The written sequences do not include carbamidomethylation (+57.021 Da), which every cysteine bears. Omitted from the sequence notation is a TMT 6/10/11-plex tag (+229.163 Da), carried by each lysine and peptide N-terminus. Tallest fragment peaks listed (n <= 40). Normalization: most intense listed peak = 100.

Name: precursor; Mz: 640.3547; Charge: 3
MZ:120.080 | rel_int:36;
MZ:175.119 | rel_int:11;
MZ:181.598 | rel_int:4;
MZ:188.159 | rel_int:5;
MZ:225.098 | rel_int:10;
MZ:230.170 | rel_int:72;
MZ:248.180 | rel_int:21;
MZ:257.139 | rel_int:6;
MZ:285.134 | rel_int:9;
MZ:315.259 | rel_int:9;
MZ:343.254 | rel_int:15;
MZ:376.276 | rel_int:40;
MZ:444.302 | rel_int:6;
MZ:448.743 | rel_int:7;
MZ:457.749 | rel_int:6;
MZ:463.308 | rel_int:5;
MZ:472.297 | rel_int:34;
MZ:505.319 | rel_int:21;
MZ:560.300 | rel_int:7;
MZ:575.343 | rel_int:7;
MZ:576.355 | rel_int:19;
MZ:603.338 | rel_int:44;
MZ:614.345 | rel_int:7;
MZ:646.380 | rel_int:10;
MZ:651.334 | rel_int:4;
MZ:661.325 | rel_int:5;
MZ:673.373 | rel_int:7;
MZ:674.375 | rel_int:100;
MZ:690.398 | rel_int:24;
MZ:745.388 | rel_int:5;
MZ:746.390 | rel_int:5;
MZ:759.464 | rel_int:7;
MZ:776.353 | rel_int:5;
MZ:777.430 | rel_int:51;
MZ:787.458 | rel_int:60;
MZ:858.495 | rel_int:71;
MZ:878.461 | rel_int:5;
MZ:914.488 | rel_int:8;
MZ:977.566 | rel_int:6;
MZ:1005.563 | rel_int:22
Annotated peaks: y1 +K 376.276; y2 +E 505.319; y3 +A 576.355; y4 +N 690.398; y5 +S 777.430; y6 +H 914.488; y6++ 457.749; b1 +L 343.254; b2 +E 472.297; b3 +M 603.338; b4 +A 674.375; b5 +I 787.458; b6 +A 858.495; b7 +F 1005.563; y4-NH3 673.373; y6-H2O++ 448.743; a1 315.259; a2 444.302; a3 575.343; a4 646.380; a5 759.464; a7 977.566; internal HS 225.098; internal FH-CO 257.139; internal FH 285.134; imm. F 120.080; tag ion 230.170
Top candidate: LEMAIAFHSNAEK
Probability correct: 0.99
Calculated mass: 1918.0388 Da | Precursor mass error: +1.8 ppm | Share of listed intensity explained: 89% | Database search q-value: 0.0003 | Source protein: SEC14 domain and spectrin repeat-containing protein 1 (Sestd1, B5DFL9) | Position in protein: 601-613 | Precursor neutral mass: 1918.042 Da

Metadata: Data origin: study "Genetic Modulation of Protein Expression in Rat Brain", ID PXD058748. The sample is from Rattus norvegicus. Recorded for this sample: material: whole brain. enzyme=trypsin. Instrument and fragmentation method: Orbitrap Fusion, HCD.